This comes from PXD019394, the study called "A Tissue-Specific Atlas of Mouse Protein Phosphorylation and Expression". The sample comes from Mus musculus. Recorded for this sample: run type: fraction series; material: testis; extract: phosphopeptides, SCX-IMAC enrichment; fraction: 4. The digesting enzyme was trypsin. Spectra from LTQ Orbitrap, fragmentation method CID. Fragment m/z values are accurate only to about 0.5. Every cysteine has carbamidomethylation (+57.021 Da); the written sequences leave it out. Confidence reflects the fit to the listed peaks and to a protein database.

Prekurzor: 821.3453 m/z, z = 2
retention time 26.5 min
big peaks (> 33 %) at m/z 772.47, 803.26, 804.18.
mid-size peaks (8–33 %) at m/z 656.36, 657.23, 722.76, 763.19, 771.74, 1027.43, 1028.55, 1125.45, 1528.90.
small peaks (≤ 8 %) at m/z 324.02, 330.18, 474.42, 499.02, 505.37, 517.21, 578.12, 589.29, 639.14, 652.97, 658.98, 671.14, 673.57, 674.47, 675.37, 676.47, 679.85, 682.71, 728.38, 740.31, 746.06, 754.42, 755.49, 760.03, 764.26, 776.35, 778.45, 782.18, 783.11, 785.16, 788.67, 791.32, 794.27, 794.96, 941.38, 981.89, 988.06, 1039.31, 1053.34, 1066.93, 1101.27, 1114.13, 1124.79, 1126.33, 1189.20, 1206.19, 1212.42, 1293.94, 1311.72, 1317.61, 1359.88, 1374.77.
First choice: APSSSSPGS(+79.97)PMASSPSK
Est. probability: 98%
Chemical formula: C63H105N18O29PS | Calculated mass: 1640.6753 Da | Mass error: +0.4 ppm | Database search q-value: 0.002 | Protein: Golgi-specific brefeldin A-resistance guanine nucleotide exchange factor 1 (Gbf1, Q6DFZ1) | Residues whose order the peaks leave open: A1-S5, P7-G8, S9-A12, S13-K17
Fragment annotation:
precursor-98^2+: 772.47
y11: 1125.45
y11-98: 1027.43
b9-98: 740.31
b8: 671.14
y5: 505.37
y12: 1212.42
b6: 517.21
b12-98: 1039.31